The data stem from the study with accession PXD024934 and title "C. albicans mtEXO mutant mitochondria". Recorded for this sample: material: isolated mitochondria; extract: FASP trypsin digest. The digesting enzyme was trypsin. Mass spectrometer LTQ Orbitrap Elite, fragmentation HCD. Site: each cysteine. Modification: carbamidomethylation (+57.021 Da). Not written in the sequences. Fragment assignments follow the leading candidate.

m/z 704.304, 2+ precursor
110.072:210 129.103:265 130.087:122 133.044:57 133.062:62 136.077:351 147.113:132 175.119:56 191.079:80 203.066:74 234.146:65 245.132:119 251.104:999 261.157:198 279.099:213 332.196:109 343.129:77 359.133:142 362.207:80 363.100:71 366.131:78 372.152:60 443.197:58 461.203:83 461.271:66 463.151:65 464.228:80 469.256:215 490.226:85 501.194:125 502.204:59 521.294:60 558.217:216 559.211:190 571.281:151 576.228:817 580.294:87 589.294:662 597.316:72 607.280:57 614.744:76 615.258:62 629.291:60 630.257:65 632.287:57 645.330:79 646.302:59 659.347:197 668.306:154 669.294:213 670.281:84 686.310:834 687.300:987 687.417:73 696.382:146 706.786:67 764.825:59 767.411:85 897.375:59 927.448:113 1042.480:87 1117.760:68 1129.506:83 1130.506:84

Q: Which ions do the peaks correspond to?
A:
110.072  immonium H
129.103  y1-H2O
130.087  y1-NH3
133.044  immonium C(cam)
136.077  immonium Y
147.113  y1
251.104  a2
261.157  y2
279.099  b2
332.196  y3
363.100  int(SDC)
366.131  b3
463.151  b4-H2O
464.228  y8++
469.256  y4
580.294  y5-NH3
597.316  y5
696.382  y6
767.411  y7
927.448  y8
1042.480  y9
1129.506  y10
1130.506  y10 isotope

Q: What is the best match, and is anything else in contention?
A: DYSDCAVQHANK (prob. 0.99)